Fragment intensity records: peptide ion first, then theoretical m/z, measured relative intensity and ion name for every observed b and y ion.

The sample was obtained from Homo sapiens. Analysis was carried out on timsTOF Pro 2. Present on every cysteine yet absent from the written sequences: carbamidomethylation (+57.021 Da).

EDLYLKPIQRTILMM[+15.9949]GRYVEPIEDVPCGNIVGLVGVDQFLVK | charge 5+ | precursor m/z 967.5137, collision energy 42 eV
359.265 35 y3
502.792 40 y9(2+)
506.334 29 y4
634.308 21 b5
634.392 6 y5
637.379 9 y12(2+)
735.919 19 b12(2+)
749.419 28 y6
750.943 44 y14(2+)
848.488 35 y7
905.509 100 y8
907.995 26 y17(2+)
931.499 30 b15(2+)
972.540 19 b8
1004.578 91 y9
1117.662 23 y10
1169.126 21 b19(2+)
1174.683 20 y11
1184.633 34 y22(2+)
1233.648 27 b20(2+)
1273.751 13 y12
1460.751 18 b24(2+)
1510.285 28 b25(2+)

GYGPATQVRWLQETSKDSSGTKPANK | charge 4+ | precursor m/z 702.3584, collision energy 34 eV
221.092 77 b2
261.156 63 y2
429.246 44 y4
446.203 88 b5
502.754 23 y10(2+)
557.341 61 y5
615.325 64 b11(2+)
660.841 68 y13(2+)
679.354 100 b12(2+)
725.363 66 y14(2+)
743.875 38 b13(2+)
789.392 73 y15(2+)
889.474 50 y9
901.963 60 b16(2+)
930.479 88 b9
1002.992 29 b18(2+)
1004.501 30 y10
1116.558 37 b10
1132.596 39 y11
1189.590 87 b22(2+)

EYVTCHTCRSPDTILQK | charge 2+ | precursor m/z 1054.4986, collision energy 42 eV
388.255 100 y3
602.387 52 y5
1057.600 71 y9
1217.631 63 y10
1455.737 30 y12

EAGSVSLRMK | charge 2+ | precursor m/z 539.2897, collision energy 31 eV
258.108 40 b3
278.153 31 y2
345.140 66 b4
434.254 49 y3
444.209 46 b5
547.338 57 y4
634.370 93 y5
733.439 51 y6
800.426 16 b8
820.471 34 y7
877.492 100 y8
931.467 16 b9
948.530 82 y9

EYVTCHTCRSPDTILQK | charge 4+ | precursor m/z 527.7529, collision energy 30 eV
275.171 54 y2
388.255 76 y3
407.737 100 y7(2+)
493.229 85 b4
529.304 91 y9(2+)
602.387 96 y5
609.319 72 y10(2+)
659.843 76 y11(2+)
728.372 81 y12(2+)
804.333 54 b13(2+)
808.388 58 y13(2+)
814.467 47 y7
858.911 66 y14(2+)
860.875 62 b14(2+)
901.499 60 y8
908.446 49 y15(2+)
917.417 82 b15(2+)
1217.631 49 y10

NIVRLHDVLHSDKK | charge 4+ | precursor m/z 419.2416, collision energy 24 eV
275.208 75 y2
307.666 100 y5(2+)
364.208 66 y6(2+)
390.235 52 y3
413.743 92 y7(2+)
424.741 72 b7(2+)
477.267 66 y4
596.328 69 y10(2+)
614.326 32 y5
700.376 41 b12(2+)
727.410 18 y6
941.505 16 y8

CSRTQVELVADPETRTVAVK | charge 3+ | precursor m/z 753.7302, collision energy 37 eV
317.142 30 b5(2+)
317.218 38 y3
387.745 77 y7(2+)
431.198 64 b7(2+)
487.740 51 b8(2+)
500.793 91 y9(2+)
517.334 30 y5
537.274 59 b9(2+)
558.306 64 y10(2+)
572.793 44 b10(2+)
633.277 38 b5
732.346 32 b6
774.483 47 y7
861.388 33 b7
971.986 26 b17(2+)
974.472 39 b8
1000.579 4 y9
1007.505 100 b18(2+)
1057.039 48 b19(2+)
1073.541 25 b9
1115.605 25 y10
1144.578 22 b10
1186.643 36 y11
1259.605 43 b11